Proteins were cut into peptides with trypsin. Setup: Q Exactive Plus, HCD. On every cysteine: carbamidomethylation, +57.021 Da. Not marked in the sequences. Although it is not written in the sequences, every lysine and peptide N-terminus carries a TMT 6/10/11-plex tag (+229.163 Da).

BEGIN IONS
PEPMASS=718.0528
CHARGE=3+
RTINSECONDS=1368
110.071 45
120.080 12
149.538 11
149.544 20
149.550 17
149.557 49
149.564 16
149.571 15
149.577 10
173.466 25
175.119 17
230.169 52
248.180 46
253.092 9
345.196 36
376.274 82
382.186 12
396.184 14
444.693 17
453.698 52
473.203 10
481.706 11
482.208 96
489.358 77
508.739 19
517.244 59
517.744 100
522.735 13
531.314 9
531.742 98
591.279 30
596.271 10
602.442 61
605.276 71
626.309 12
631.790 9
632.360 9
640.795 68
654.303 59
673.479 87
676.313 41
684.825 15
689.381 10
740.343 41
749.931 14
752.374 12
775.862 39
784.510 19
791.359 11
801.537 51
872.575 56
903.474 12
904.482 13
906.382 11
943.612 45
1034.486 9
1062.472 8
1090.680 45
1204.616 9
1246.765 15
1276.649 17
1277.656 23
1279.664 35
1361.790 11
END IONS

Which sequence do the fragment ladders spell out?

Precursor m/z 718.0528, charge 3+, neutral mass 2151.137 Da.

y ladder as read from the C-terminus, with water plus a proton (19.018) as the base:
y1 376.274: +357.256 = K(+229.16)
y2 489.358: +113.084 = L/I
y3 602.442: +113.084 = L/I
y4 673.479: +71.037 = A
y5 801.537: +128.058 = Q
y6 872.575: +71.038 = A
y7 943.612: +71.037 = A
y8 1090.680: +147.068 = F
y 1246.765: +156.085 = a gap consistent with R, or G + V
y 1361.790: +115.025 = D
Last y ion to MH+: 790.35 = a gap, left open

The b-ion series, read from the N-terminus, with a start of 1.007 (one proton):
b1 345.196: +344.189 = maybe D, after taking off the terminal +229.16
b3 517.244: +172.048 = a gap consistent with D + G
b4 654.303: +137.059 = H
b5 791.359: +137.056 = H
b6 906.382: +115.023 = D
b 1062.472: +156.090 = a gap consistent with R, or G + V

Result: [344.189][172.048]HHD[156.090]FAAQALLK, incomplete where a mass is shown. I and L are not distinguished.

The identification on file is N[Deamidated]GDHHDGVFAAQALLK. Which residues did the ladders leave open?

- [TMT6plex]-N[Deamidated]: calculated 344.190, observed 344.189
- GD: calculated 172.048, observed 172.048
- GV: calculated 156.090, observed 156.090
Its calculated mass is 2151.148 Da, and the precursor gives 2151.137.

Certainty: 99%
Fragment assignments: y1 +K = 376.274 | y2 +L = 489.358 | y3 +L = 602.442 | y4 +A = 673.479 | y5 +Q = 801.537 | y6 +A = 872.575 | y7 +A = 943.612 | y8 +F = 1090.680 | y10 +GV = 1246.765 | y11 +D = 1361.790 | y12++ +H = 749.931 | y15++ +GDH = 904.482 | b1 +N[Deamidated] = 345.196 | b3 +GD = 517.244 | b4 +H = 654.303 | b5 +H = 791.359 | b5++ = 396.184 | b6 +D = 906.382 | b6++ = 453.698 | b7++ +G = 482.208 | b8 +V = 1062.472 | b8++ = 531.742 | b9++ +F = 605.276 | b10++ +A = 640.795 | b11++ +A = 676.313 | b12++ +Q = 740.343 | b13++ +A = 775.862 | y5-NH3 = 784.510 | b6-H2O++ = 444.693 | b7-H2O++ = 473.203 | b8-H2O++ = 522.735 | b9-H2O++ = 596.271 | b10-H2O++ = 631.790 | a4 = 626.309 | a8 = 1034.486 | internal-DH = 253.092 | imm. H = 110.071 | imm. F = 120.080 | tag ion = 230.169